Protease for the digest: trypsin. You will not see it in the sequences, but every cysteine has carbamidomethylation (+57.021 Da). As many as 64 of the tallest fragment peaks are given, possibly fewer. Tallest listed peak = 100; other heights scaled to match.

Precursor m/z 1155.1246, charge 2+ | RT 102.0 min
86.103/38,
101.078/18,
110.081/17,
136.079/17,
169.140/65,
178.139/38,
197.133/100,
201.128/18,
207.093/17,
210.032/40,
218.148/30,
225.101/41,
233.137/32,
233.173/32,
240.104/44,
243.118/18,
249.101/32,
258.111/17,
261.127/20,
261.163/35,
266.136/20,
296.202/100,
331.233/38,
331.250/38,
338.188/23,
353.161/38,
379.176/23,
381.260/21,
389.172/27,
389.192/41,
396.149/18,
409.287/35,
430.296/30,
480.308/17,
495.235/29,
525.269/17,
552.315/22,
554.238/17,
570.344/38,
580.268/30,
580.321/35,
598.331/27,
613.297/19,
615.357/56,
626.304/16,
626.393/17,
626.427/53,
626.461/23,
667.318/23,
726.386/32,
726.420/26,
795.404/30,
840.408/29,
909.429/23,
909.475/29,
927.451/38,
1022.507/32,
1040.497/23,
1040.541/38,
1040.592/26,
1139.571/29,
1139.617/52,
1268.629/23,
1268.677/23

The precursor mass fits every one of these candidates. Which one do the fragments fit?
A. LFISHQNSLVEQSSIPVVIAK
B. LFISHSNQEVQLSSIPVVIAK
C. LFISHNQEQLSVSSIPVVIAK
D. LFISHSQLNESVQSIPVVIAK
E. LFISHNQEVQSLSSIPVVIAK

Answer A: LFISHQNSLVEQSSIPVVIAK. b and y ions matched: 12 for A, 7 for B, 7 for C, 7 for D and 7 for E.

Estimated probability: 0.99
Fragment annotation:
626.427: y(6)+
1139.617: b(10)+
331.233: y(3)+
570.344: a(5)+
927.451: b(8)+
1040.541: b(9)+
580.321: b(5)-H2O+
261.163: b(2)+
233.173: a(2)+
726.386: b(6)+
1022.507: b(9)-H2O+
430.296: y(4)+
218.148: y(2)+
909.475: b(8)-H2O+
840.408: b(7)+
598.331: b(5)+
726.420: y(14)-H2O++
1268.677: b(11)+
201.128: y(2)-NH3+
480.308: int PVVIA
626.304: b(11)-NH3++